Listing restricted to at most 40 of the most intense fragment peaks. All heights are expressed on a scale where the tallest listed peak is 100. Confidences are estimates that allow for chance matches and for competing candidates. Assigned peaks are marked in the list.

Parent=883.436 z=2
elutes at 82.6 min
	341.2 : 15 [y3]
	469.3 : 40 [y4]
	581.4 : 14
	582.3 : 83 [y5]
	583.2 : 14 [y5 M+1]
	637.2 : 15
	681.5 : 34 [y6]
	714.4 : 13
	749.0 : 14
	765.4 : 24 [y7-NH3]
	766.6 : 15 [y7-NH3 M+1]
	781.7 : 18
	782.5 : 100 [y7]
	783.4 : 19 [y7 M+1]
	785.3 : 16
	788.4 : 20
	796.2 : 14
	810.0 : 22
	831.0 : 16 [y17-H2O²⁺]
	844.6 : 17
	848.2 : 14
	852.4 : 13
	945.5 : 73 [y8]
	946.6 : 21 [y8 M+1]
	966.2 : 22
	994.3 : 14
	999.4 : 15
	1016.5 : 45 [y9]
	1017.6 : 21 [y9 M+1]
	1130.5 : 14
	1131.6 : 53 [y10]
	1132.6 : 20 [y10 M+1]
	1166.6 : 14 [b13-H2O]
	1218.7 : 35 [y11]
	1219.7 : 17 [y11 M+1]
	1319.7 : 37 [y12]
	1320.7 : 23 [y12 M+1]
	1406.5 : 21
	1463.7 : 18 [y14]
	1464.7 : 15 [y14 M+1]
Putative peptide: SSGAGSTSDAYTVIQVGR[+10.0083] (firm)
PTMs: a heavy SILAC label on R18
Chemical formula: C66[13C]6H118N18[15N]4O29
Share of listed intensity explained: 73%
Cleavages seen: 11 of 17
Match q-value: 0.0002
Protein match: Rab11 family-interacting protein 5 (RAB11FIP5, Q9BXF6)
Residues: 35-52
Precursor neutral mass: 1764.857 Da

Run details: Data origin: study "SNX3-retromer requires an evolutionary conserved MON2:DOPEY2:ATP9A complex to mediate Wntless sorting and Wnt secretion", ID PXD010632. The specimen is from Homo sapiens. Recorded for this sample: strain: RPE-1; material: cell lysate; extract: GFP nanotrap immunoprecipitation; silac channels: GFP (light), GFP-SNX3 (medium), GFP-SNX12 (heavy). Proteins were digested with trypsin. Instrument and fragmentation method: LTQ Orbitrap Velos, CID. Low-resolution MS/MS; allow 0.5 m/z on fragment masses.